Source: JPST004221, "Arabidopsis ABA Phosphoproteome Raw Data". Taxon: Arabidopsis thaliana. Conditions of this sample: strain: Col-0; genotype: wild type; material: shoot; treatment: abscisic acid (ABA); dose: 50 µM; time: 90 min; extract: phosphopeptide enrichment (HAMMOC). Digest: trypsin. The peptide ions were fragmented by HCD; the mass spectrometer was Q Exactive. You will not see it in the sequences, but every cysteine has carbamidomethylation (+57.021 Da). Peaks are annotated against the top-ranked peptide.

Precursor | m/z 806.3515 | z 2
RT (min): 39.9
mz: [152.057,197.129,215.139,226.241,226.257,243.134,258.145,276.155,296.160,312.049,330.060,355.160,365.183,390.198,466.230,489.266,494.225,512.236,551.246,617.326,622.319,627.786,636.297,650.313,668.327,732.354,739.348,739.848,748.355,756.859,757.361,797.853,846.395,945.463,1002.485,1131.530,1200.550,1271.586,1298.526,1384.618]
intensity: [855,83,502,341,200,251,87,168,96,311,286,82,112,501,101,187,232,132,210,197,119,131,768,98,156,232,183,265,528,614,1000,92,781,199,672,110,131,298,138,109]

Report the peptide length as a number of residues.
Length: 14 residues.

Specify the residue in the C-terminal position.
That is lysine (K).

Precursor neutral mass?
M = (m/z − 1.00728) × 2 = 1610.688 Da.

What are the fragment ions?
y2 276.155, y3 390.198, y4 489.266, y5 617.326, y6 732.354, y7 846.395, y8 945.463, y9 1002.485, y10 1131.530, y11 1298.526, b2 243.134, y2-H2O 258.145, y11-H3PO4 1200.550, y12-H3PO4 1271.586, y12-H3PO4++ 636.297, b3-H2O 296.160, b5-H3PO4 512.236, b7-H3PO4 668.327, a2 215.139, precursor-H3PO4++ 757.361

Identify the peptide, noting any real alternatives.
EIAS(ph)EGVNDQVNEK
Probability: 0.99

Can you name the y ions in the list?
y2, y3, y4, y5, y6, y7, y8, y9, y10 and y11.

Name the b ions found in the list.
b2.

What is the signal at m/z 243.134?
At m/z 243.134: b2, corresponding to the first 2 residues (EI), charge 1+.

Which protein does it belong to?
At5g12410 (At5g12410, Q94CK1), residues 128 to 141.